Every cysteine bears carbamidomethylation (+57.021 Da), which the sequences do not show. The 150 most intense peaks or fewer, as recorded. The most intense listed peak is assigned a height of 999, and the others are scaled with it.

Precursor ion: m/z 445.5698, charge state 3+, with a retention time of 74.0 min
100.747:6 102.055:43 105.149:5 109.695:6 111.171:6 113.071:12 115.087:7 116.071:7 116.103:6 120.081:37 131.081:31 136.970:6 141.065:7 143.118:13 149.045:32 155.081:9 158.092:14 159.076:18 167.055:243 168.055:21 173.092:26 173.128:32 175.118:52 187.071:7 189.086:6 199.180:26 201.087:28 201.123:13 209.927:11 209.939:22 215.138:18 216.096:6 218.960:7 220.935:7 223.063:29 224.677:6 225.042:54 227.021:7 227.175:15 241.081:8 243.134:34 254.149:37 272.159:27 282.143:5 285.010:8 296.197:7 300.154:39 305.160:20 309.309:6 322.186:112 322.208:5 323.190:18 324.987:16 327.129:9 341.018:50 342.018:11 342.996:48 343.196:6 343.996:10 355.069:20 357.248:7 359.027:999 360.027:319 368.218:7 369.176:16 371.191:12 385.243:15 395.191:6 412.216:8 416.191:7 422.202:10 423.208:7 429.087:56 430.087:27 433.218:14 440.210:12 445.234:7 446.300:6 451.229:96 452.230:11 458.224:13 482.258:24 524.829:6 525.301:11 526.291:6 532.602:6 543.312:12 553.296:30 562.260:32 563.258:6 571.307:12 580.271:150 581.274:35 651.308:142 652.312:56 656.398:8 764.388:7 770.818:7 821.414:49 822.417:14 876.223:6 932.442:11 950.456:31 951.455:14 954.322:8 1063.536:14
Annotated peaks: y1 = 175.12, y2 = 322.19, y3 = 451.23, y4 = 580.27, y5 = 651.31, y6 = 764.39, y7 = 821.41, y8 = 950.46, y9 = 1063.54, b2 = 159.08, b3 = 272.16, b4 = 385.24, b6 = 571.31, y1-17 = 158.09, y2-17 = 305.16, y3-18 = 433.22, y4-18 = 562.26, y8-18 = 932.44, b2-18 = 141.07, b3-18 = 254.15, b6-18 = 553.30, a2 = 131.08, a4 = 357.25, a6 = 543.31, LEG-18 internal = 282.14, LEG internal = 300.15, EGLA internal = 371.19, imm(E) = 102.06, imm(F) = 120.08, y2 iso1 = 323.19, y3 iso1 = 452.23, y4-18 iso1 = 563.26, y4 iso1 = 581.27, y5 iso1 = 652.31, y7 iso1 = 822.42, y8 iso1 = 951.46
ID: ASILEGLAEEFR
Match confidence: confident, 99%
Modifications: none
Monoisotopic mass: 1333.6878 Da
Error: -0.2 ppm
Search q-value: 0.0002
Observed mass: 1333.688 Da
Residues whose order the peaks leave open: A1-S2

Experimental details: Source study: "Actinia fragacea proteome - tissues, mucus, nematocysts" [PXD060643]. The sample under study is from Actinia fragacea. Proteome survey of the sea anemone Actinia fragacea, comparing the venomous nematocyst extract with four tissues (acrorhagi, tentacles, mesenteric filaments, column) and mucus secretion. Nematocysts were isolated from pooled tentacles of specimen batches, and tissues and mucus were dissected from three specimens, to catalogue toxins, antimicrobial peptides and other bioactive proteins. Proteins were cut into peptides with trypsin. Recorded on Q Exactive HF.